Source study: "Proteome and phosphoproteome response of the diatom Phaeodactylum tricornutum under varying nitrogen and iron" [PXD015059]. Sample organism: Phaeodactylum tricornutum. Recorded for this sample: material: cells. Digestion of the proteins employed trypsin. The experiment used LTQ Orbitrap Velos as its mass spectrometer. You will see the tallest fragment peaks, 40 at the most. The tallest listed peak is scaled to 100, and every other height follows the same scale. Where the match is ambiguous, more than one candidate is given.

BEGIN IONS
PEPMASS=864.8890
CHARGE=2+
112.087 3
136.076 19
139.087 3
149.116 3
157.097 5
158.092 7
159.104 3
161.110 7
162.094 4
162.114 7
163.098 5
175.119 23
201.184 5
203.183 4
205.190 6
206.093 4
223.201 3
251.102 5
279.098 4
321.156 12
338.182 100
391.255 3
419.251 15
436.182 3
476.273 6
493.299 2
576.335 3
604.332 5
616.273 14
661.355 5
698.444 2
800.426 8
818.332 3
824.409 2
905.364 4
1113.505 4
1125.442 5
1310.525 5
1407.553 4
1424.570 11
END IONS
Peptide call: (+304.21)-NGQGYSSDYDYR (prob. 99%)
Modifications: an iTRAQ 8-plex tag on the N-terminus | Precursor mass error: -3.4 ppm | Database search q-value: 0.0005 | From protein: Photosystem II Psb31 protein domain-containing protein (PTTT1_LOCUS8987, A0A8J9SXJ5) | Protein's organism: Phaeodactylum tricornutum | Order taken from the database: S7-D8, Y9-D10
Fragment matches:
ion	m/z
Imm-R-NH3	112.087
Imm-Y	136.076
y1-NH3	158.092
y1	175.119
internal-YS	251.102
internal-DY	279.098
y2-NH3	321.156
y2	338.182
a1	391.255
b1	419.251
y3-NH3	436.182
b2	476.273
a3	576.335
b3	604.332
y4	616.273
b4	661.355
y6	818.332
b5	824.409
y7	905.364
b8	1113.505
y9	1125.442
y11	1310.525